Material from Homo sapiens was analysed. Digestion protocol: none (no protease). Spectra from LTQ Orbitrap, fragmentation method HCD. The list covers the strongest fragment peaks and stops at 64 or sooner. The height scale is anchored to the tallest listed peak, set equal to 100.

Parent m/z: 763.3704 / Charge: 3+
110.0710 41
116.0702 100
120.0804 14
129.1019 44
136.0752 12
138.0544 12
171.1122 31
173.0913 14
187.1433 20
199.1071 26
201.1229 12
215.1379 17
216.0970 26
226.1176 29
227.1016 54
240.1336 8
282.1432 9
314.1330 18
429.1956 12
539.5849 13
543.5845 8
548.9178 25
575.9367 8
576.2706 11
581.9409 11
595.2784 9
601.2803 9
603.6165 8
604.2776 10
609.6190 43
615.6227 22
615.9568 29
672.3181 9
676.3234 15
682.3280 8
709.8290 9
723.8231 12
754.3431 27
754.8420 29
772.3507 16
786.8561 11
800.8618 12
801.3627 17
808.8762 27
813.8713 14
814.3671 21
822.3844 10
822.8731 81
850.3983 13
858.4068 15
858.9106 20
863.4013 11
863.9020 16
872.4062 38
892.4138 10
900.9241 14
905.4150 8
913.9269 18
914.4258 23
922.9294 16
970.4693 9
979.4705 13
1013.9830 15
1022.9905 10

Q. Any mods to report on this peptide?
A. No reportable modification.

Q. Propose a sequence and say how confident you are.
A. TPTEKDEYACRVNHVTLSQP, 0.99

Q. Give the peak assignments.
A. [(110.0710, "imm H"), (116.0702, "y1+"), (136.0752, "imm Y"), (171.1122, "a2+"), (187.1433, "int(TL-CO)"), (199.1071, "b2+"), (201.1229, "int(VT)"), (215.1379, "int(TL)"), (216.0970, "int(SQ)"), (226.1176, "y2-H2O+"), (227.1016, "y2-NH3+"), (282.1432, "b3-H2O+"), (314.1330, "y3-NH3+"), (429.1956, "b4+"), (672.3181, "b6+"), (754.3431, "b13++"), (754.8420, "b13++ iso1"), (801.3627, "b7+"), (813.8713, "b14-H2O++"), (814.3671, "b14-NH3++"), (822.8731, "b14++"), (863.4013, "b15-H2O++"), (863.9020, "b15-H2O++ iso1"), (872.4062, "b15++"), (913.9269, "b16-H2O++"), (914.4258, "b16-NH3++"), (922.9294, "b16++"), (970.4693, "b17-H2O++"), (979.4705, "b17++"), (1013.9830, "b18-H2O++"), (1022.9905, "b18++")]

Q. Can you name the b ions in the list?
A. b2, b4, b6, b7, b13, b14, b15, b16, b17 and b18.